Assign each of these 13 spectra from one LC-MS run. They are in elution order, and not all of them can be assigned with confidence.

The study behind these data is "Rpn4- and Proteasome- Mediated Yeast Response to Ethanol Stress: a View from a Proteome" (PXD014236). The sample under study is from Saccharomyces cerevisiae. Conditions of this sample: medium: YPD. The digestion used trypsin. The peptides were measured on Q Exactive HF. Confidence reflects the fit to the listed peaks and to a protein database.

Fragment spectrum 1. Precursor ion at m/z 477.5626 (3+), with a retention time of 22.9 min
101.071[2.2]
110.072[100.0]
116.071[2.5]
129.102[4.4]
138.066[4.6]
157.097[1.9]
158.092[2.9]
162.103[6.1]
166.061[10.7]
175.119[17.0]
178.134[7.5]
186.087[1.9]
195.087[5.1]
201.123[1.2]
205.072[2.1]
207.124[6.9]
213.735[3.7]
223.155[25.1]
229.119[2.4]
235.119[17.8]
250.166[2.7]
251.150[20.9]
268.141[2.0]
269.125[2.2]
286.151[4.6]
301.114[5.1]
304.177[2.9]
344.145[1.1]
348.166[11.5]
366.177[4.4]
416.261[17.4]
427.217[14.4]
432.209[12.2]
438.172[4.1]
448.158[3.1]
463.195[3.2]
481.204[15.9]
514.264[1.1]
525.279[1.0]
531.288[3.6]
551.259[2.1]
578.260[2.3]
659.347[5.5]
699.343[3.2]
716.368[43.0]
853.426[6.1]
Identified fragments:
* 175.119 = y1
* 416.261 = y3
* 531.288 = y4
* 659.347 = y5
* 716.368 = y6
* 853.426 = y7
* 427.217 = y7²⁺
* 251.150 = b2
* 366.177 = b3
* 481.204 = b4
* 578.260 = b5
* 158.092 = y1-NH3
* 286.151 = y2-NH3
* 514.264 = y4-NH3
* 699.343 = y6-NH3
* 348.166 = b3-H2O
* 463.195 = b4-H2O
* 223.155 = a2
* 186.087 = GQ internal
* 195.087 = HG internal
* 201.123 = LD-CO internal
* 207.124 = PH-CO internal
* 229.119 = LD internal
* 235.119 = PH internal
* 301.114 = GQD internal
* 344.145 = LDD internal
* 438.172 = HGQD internal
* 101.071 = Q immonium
* 110.072 = H immonium
Candidate: HLDDPHGQDIQR
Conf.: almost certain
Alternative assignments: n/a
Error: -2.7 ppm
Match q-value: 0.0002
Species: Saccharomyces cerevisiae
Cleavage: one end was not made by the enzyme

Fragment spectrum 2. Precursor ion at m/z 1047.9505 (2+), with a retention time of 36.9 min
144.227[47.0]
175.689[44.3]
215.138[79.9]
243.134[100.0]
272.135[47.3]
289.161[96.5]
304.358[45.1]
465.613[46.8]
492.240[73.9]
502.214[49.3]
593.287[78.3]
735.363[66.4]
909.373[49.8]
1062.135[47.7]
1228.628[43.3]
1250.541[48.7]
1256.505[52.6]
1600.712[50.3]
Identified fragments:
* 492.240 = y5
* 593.287 = y6
* 735.363 = y8
* 1250.541 = y13
* 243.134 = b2
* 215.138 = a2
Candidate: LEEAEGESGVEDDAATGSSNK
Conf.: highly likely
Alternative assignments: n/a
Error: -0.4 ppm
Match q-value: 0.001
Species: Saccharomyces cerevisiae
Cleavage: one end was not made by the enzyme

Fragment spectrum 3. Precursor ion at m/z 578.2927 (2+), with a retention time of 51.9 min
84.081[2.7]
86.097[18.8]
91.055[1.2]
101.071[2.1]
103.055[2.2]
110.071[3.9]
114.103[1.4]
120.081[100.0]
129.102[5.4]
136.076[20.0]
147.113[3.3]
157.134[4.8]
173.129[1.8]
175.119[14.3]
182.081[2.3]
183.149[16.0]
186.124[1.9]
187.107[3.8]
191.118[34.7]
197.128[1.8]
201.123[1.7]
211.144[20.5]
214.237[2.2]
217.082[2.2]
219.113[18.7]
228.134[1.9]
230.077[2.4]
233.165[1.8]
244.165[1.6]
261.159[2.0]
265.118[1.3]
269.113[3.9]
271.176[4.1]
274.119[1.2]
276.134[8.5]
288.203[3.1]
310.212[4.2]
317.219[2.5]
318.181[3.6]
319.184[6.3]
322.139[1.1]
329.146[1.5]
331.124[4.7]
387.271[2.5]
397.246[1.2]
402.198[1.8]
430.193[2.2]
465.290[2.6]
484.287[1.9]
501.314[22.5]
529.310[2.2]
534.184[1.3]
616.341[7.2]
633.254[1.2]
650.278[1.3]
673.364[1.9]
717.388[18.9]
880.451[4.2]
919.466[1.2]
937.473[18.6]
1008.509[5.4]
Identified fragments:
* 175.119 = y1
* 288.203 = y2
* 387.271 = y3
* 501.314 = y4
* 616.341 = y5
* 717.388 = y6
* 880.451 = y7
* 937.473 = y8
* 1008.509 = y9
* 219.113 = b2
* 276.134 = b3
* 271.176 = y2-NH3
* 484.287 = y4-NH3
* 919.466 = y8-H2O
* 191.118 = a2
* 217.082 = TD internal
* 230.077 = DN internal
* 265.118 = YT internal
* 322.139 = GYT internal
* 329.146 = DNV internal
* 331.124 = TDN internal
* 430.193 = TDNV internal
* 86.097 = L/I immonium
* 120.081 = F immonium
* 136.076 = Y immonium
Candidate: FAGYTDNVIR
Conf.: almost certain
Alternative assignments: n/a
Error: -1.0 ppm
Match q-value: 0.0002
Species: Saccharomyces cerevisiae
Cleavage: one end was not made by the enzyme

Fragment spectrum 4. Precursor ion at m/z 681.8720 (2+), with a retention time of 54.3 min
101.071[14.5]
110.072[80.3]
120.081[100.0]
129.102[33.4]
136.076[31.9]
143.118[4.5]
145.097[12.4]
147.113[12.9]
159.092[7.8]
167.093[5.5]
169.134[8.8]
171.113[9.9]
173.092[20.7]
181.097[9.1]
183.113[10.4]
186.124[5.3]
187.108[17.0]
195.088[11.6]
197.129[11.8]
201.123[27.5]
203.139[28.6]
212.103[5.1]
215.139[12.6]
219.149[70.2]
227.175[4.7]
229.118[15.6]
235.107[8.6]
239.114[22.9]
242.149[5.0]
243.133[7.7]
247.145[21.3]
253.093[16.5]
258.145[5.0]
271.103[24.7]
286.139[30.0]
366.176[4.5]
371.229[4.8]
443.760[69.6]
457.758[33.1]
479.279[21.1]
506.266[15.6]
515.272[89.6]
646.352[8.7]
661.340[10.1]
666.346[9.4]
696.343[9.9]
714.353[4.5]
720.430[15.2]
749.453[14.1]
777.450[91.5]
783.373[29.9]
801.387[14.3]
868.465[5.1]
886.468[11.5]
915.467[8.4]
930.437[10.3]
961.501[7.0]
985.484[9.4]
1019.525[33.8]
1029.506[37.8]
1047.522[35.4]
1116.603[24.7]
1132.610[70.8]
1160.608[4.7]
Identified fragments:
* 203.139 = y2
* 1116.603 = y11
* 247.145 = b2
* 661.340 = b6
* 1047.522 = b10
* 1160.608 = b11
* 1029.506 = b10-H2O
* 219.149 = a2
* 1019.525 = a10
* 1132.610 = a11
* 120.081 = F immonium
Candidate: VFSGNRPTTSILA
Conf.: about even
Alternative assignments: n/a

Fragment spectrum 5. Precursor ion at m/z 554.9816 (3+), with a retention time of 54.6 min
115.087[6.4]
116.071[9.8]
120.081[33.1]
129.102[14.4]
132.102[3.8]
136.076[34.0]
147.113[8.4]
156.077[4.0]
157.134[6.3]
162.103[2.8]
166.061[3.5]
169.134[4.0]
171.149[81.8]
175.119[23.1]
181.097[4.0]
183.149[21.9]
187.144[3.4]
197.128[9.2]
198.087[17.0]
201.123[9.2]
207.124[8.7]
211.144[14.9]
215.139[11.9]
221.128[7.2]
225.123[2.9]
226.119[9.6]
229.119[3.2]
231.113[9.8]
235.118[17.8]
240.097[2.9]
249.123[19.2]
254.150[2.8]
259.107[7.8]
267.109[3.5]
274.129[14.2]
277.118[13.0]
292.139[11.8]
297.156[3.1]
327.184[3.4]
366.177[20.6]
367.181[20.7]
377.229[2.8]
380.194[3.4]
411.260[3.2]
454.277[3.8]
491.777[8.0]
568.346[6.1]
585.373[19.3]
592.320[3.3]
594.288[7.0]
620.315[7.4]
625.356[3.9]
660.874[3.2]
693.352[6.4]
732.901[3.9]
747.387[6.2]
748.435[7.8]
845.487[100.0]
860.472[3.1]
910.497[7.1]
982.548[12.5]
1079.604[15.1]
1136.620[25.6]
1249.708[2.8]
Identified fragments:
* 175.119 = y1
* 585.373 = y5
* 748.435 = y6
* 845.487 = y7
* 982.548 = y8
* 491.777 = y8²⁺
* 1079.604 = y9
* 1136.620 = y10
* 1249.708 = y11
* 625.356 = y11²⁺
* 660.874 = y12²⁺
* 732.901 = y14²⁺
* 568.346 = y5-NH3
* 171.149 = a2
* 187.144 = TL-CO internal
* 197.128 = TL-H2O internal
* 207.124 = PH-CO internal
* 215.139 = TL internal
* 235.118 = PH internal
* 292.139 = GPH internal
* 411.260 = PTLV internal
* 136.076 = Y immonium
Candidate: VVGSAIGPHPYPTLVR
Conf.: almost certain
Alternative assignments: n/a
Error: -1.4 ppm
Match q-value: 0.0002
Species: Saccharomyces cerevisiae
Cleavage: one end was not made by the enzyme

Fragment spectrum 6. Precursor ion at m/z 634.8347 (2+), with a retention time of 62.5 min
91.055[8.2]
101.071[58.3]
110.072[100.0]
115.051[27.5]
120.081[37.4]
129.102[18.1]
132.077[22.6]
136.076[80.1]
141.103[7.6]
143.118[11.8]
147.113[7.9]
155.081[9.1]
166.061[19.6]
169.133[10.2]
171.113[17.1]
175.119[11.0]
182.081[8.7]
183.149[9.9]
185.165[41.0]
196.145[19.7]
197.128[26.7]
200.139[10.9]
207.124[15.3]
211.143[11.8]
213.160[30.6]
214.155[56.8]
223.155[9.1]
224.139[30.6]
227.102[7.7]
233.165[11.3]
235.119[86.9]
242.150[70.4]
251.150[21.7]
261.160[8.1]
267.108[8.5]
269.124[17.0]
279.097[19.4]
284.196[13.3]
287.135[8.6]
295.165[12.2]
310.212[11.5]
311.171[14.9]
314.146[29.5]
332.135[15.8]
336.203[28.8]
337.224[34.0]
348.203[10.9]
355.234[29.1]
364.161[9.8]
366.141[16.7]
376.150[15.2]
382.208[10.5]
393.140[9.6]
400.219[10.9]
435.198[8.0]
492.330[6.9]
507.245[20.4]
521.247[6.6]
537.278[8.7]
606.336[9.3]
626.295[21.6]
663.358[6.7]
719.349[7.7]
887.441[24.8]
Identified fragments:
* 295.165 = y2
* 507.245 = y4
* 115.051 = b2
* 314.146 = b4
* 626.295 = y5-H2O
* 284.196 = AIV internal
* 336.203 = VVH internal
* 376.150 = PDY internal
* 101.071 = Q immonium
* 110.072 = H immonium
* 136.076 = Y immonium
Candidate: GGQAIVVHPDYL
Conf.: about even
Alternative assignments: n/a

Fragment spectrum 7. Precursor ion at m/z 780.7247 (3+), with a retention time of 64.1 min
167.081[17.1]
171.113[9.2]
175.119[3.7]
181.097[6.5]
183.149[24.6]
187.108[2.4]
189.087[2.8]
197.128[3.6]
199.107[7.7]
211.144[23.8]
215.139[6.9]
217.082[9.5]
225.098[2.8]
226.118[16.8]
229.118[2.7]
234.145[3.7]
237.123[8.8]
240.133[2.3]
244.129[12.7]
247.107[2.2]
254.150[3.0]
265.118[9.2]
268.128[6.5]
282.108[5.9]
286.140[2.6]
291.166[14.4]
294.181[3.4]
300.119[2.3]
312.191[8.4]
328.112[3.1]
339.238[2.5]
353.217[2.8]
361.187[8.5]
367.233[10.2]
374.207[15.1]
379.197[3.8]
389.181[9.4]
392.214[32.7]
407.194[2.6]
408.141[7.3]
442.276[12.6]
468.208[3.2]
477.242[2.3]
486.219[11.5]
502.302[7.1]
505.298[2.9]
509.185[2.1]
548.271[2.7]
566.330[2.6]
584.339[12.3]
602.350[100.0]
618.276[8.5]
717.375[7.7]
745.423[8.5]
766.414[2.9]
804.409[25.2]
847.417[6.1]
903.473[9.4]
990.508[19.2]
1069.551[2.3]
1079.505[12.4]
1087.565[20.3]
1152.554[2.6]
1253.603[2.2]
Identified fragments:
* 234.145 = y2
* 291.166 = y3
* 392.214 = y4
* 505.298 = y5
* 602.350 = y6
* 717.375 = y7
* 804.409 = y8
* 903.473 = y9
* 990.508 = y10
* 1087.565 = y11
* 244.129 = b3
* 407.194 = b4
* 745.423 = b7
* 1152.554 = b10
* 1253.603 = b11
* 374.207 = y4-H2O
* 584.339 = y6-H2O
* 1069.551 = y11-H2O
* 226.118 = b3-H2O
* 389.181 = b4-H2O
* 379.197 = a4
* 171.113 = TP-CO internal
* 181.097 = TP-H2O internal
* 183.149 = PI-CO internal
* 187.108 = SV internal
* 189.087 = DT-CO internal
* 197.128 = LT-H2O internal
* 199.107 = TP internal
* 211.144 = PI internal
* 215.139 = LT internal
* 217.082 = DT internal
* 237.123 = TY-CO internal
* 247.107 = TY-H2O internal
* 265.118 = TY internal
* 268.128 = TPS-H2O internal
* 282.108 = SDP-H2O internal
* 286.140 = TPS internal
* 294.181 = PLT-H2O internal
* 300.119 = SDP internal
* 312.191 = PLT internal
* 339.238 = KPI internal
* 408.141 = YED internal
* 486.219 = PSVSD internal
* 502.302 = YKPI internal
* 509.185 = YEDT internal
* 618.276 = PIYED internal
Candidate: AATYKPIYEDTPSVSDPLTGSK
Conf.: almost certain
Alternative assignments: n/a
Error: -0.4 ppm
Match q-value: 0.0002
Species: Saccharomyces cerevisiae
Cleavage: one end was not made by the enzyme

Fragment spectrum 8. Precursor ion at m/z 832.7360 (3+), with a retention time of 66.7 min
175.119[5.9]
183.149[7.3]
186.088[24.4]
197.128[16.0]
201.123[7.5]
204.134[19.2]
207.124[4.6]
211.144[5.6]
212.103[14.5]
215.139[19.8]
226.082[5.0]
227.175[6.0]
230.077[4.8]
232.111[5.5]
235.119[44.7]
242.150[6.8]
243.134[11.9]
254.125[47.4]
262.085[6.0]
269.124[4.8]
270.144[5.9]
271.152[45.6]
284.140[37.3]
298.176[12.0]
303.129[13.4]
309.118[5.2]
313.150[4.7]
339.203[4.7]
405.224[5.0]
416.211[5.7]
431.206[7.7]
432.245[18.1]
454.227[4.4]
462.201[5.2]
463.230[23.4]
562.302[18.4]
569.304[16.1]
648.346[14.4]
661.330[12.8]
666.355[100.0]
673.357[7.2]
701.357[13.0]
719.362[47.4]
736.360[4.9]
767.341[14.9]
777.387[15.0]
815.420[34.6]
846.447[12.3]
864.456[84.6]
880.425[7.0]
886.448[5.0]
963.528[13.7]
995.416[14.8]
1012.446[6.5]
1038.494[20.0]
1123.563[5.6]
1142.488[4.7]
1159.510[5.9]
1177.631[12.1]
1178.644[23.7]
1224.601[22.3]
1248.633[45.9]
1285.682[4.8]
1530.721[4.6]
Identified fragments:
* 204.134 = y2
* 432.245 = y4
* 569.304 = y5
* 666.355 = y6
* 864.456 = y8
* 963.528 = y9
* 1123.563 = y10
* 1224.601 = y11
* 186.088 = b2
* 1012.446 = b11
* 1159.510 = b12
* 648.346 = y6-H2O
* 846.447 = y8-H2O
* 226.082 = b3-NH3
* 995.416 = b11-NH3
* 1142.488 = b12-NH3
* 269.124 = GPN internal
* 298.176 = VPT internal
* 313.150 = PNT internal
* 463.230 = PHLD internal
* 661.330 = PTPHLD internal
Candidate: NAGPNTNGSQAFITC(+57.02)VPTPHLDGK
Conf.: highly likely
Alternative assignments: n/a
Error: -0.1 ppm
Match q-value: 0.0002
Species: Saccharomyces cerevisiae
Cleavage: one end was not made by the enzyme

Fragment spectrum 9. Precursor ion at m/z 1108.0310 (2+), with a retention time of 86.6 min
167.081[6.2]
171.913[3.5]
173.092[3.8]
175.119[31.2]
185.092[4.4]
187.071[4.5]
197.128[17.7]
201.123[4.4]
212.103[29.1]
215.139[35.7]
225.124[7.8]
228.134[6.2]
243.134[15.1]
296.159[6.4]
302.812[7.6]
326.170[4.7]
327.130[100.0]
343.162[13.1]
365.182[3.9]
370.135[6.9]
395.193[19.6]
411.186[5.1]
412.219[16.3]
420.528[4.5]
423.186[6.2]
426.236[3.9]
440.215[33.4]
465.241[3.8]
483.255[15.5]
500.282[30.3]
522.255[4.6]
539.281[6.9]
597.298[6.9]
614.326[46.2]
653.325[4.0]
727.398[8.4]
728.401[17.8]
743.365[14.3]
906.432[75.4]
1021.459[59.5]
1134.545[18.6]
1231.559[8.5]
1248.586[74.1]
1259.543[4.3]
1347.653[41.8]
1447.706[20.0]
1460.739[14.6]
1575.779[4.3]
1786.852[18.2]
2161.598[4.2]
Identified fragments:
* 175.119 = y1
* 500.282 = y4
* 614.326 = y5
* 743.365 = y6
* 906.432 = y7
* 1021.459 = y8
* 1134.545 = y9
* 1248.586 = y10
* 1347.653 = y11
* 1460.739 = y12
* 1575.779 = y13
* 1786.852 = y15
* 243.134 = b2
* 483.255 = y4-NH3
* 597.298 = y5-NH3
* 1231.559 = y10-NH3
* 225.124 = b2-H2O
* 296.159 = b3-H2O
* 411.186 = b4-H2O
* 215.139 = a2
* 187.071 = AD internal
* 197.128 = PV internal
* 212.103 = PN internal
* 228.134 = NI internal
* 326.170 = PVE internal
* 327.130 = DPN internal
* 343.162 = NDL internal
* 440.215 = PNDL internal
* 539.281 = PNDLV internal
* 653.325 = PNDLVN internal
Candidate: ELADPNDLVNIDYENPVER
Conf.: almost certain
Alternative assignments: n/a
Error: +1.5 ppm
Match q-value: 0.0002
Species: Saccharomyces cerevisiae
Cleavage: one end was not made by the enzyme

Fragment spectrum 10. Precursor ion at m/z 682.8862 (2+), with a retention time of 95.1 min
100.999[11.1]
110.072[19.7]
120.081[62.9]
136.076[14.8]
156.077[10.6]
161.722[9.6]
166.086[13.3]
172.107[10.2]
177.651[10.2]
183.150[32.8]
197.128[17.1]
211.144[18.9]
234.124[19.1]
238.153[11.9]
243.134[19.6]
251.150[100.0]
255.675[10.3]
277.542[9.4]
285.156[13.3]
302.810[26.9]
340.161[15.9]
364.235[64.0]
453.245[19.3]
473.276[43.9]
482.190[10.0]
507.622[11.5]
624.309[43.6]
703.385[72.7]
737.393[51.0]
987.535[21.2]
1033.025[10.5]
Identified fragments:
* 166.086 = y1
* 251.150 = b2
* 364.235 = b3
* 703.385 = b8
* 987.535 = b11
* 183.150 = IP-CO internal
* 211.144 = IP internal
* 285.156 = LGN internal
* 340.161 = PGGGA internal
* 453.245 = PGGGAL internal
* 110.072 = H immonium
* 120.081 = F immonium
Candidate: LHIPGGGALGNLVF
Conf.: highly likely
Alternative assignments: n/a
Error: -2.5 ppm
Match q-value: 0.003
Species: Saccharomyces cerevisiae
Cleavage: one end was not made by the enzyme

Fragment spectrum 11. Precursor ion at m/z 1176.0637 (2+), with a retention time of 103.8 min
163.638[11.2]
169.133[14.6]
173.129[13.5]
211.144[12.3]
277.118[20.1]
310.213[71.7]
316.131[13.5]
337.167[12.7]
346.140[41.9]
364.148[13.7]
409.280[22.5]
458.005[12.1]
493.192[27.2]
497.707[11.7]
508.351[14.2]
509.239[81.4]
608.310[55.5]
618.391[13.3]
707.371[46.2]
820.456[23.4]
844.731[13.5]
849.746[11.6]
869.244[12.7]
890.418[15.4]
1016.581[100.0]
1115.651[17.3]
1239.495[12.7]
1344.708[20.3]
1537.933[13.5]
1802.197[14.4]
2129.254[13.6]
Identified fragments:
* 509.239 = y5
* 608.310 = y6
* 707.371 = y7
* 820.456 = y8
* 1016.581 = y10
* 1115.651 = y11
* 1344.708 = y13
* 364.148 = b3
* 493.192 = b4
* 346.140 = b3-H2O
* 277.118 = FE internal
* 310.213 = PVI internal
* 316.131 = EW internal
* 409.280 = VPVI internal
* 508.351 = PVIVV internal
Candidate: DTFEWAQENDVPVIVVSSGMK
Conf.: highly likely
Alternative assignments: n/a
Error: -1.0 ppm
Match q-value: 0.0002
Species: Saccharomyces cerevisiae

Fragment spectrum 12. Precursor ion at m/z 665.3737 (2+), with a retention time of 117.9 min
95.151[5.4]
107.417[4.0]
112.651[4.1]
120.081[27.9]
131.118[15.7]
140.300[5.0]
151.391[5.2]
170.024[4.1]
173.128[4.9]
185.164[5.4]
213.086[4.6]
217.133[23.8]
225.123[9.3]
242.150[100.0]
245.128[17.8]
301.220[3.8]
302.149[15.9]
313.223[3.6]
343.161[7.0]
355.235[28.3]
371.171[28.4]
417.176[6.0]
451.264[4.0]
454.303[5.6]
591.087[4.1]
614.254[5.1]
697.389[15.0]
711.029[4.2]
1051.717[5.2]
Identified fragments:
* 242.150 = b2
* 355.235 = b3
* 454.303 = b4
* 697.389 = b7
* 225.123 = b2-NH3
* 213.086 = DP internal
* 217.133 = PF-CO internal
* 245.128 = PF internal
* 302.149 = PFG internal
* 343.161 = VGAD internal
* 417.176 = DPFG internal
* 120.081 = F immonium
Candidate: IQIVGADPFGSIL
Conf.: more likely than not
Alternative assignments: n/a

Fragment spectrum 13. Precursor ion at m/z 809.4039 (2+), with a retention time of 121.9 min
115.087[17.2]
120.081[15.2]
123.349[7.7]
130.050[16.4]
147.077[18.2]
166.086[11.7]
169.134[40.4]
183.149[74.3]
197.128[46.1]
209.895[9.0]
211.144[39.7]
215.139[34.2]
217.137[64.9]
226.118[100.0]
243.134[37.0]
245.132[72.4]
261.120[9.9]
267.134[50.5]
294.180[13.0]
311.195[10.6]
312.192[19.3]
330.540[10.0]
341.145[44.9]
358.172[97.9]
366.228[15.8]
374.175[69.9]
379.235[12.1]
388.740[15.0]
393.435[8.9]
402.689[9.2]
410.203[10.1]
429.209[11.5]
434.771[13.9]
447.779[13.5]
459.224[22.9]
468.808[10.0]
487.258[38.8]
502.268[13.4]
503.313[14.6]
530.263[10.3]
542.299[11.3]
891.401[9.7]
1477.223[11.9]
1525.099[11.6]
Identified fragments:
* 261.120 = y2
* 358.172 = y3
* 429.209 = y4
* 245.132 = b2
* 374.175 = b3
* 487.258 = b4
* 341.145 = y3-NH3
* 217.137 = a2
* 459.224 = PVFD internal
* 530.263 = PVFDA internal
* 120.081 = F immonium
Candidate: MIEIMLPVFDAPQN
Conf.: highly likely
Alternative assignments: n/a
Error: -0.6 ppm
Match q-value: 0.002
Species: Saccharomyces cerevisiae
Cleavage: one end was not made by the enzyme